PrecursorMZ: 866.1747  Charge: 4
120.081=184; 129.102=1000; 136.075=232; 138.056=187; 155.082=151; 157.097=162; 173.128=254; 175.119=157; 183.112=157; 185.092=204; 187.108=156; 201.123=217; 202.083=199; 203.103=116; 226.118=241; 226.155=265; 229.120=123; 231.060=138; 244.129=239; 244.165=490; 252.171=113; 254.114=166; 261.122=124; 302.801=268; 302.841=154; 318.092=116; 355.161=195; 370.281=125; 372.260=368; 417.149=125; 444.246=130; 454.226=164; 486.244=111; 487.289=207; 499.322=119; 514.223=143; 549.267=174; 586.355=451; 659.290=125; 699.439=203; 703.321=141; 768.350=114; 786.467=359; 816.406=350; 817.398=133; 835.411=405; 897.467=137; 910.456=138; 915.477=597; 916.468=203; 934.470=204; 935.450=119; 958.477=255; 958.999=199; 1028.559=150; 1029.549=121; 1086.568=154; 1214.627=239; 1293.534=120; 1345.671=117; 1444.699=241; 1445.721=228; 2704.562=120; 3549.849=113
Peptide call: KKLEDSDVIDDSNSPSSTVTEENNASIVDKPK
Certainty: 0.99
Modified residues: none | Calculated monoisotopic mass: 3460.6693 Da | Precursor error: +0.1 ppm | Bond coverage: 14 of 31 | Measured neutral mass: 3460.670 Da | Stretches of unproven order: D5-D7, D10-S14, P15-E21, E22-A25, P31-K32
Fragment matches: y2 +PK (244.17); y3 +K (372.26); y4 +D (487.29); y5 +V (586.36); y6 +I (699.44); y7 +S (786.47); y11 (1214.63); y18 2+ (958.48); b2 2+ +KK (129.10); b3 +L (370.28); b4 +E (499.32); b7 +DSD (816.41); b8 +V (915.48); b9 +I (1028.56); y2-H2O (226.16); b8-H2O (897.47); internal SP-CO (157.10); internal TV-CO (173.13); internal TV-H2O (183.11); internal SP (185.09); internal TV (201.12); internal SN (202.08); internal ID (229.12); internal DD (231.06); internal DK (244.13); internal DSD (318.09)

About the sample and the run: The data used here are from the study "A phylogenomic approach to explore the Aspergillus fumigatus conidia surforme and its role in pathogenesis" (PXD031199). Conditions of this sample: material: conidial surface peptides (trypsin shaving); medium: potato dextrose agar. enzyme=trypsin. These spectra were measured on Q Exactive HF.